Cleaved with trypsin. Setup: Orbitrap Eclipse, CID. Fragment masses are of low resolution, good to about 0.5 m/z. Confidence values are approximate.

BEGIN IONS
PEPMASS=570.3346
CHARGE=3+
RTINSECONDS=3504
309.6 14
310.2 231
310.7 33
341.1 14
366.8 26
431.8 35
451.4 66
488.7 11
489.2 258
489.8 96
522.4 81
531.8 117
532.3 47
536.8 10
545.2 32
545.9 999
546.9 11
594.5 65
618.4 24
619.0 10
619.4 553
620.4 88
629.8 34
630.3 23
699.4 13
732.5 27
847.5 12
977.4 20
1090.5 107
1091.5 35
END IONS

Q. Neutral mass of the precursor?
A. 1707.982 Da, where the mass equals 3 times (m/z − 1.00728).

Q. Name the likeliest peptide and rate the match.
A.
- [TMTpro]-HASVYDLPAK[TMTpro]	0.99

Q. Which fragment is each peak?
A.
  545.9 b7^2
  619.4 y3
  489.2 b6^2
  310.2 y3^2
  1090.5 b7
  620.4 y3 13C
  522.4 y2
  451.4 y1
  594.5 b8^2
  431.8 b5^2
  1091.5 b7 13C
  629.8 b9^2
  732.5 y4
  366.8 y4^2
  977.4 b6
  699.4 b4
  847.5 y5

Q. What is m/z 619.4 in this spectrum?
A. The peak at m/z 619.4 belongs to y3, i.e. the last 3 residues (PAK), charge 1+.

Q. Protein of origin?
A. Phosphoglycerate kinase (pgk, A0A291Q5S5), residues 158 to 167.

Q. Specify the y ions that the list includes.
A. y1, y2, y3, y4 and y5.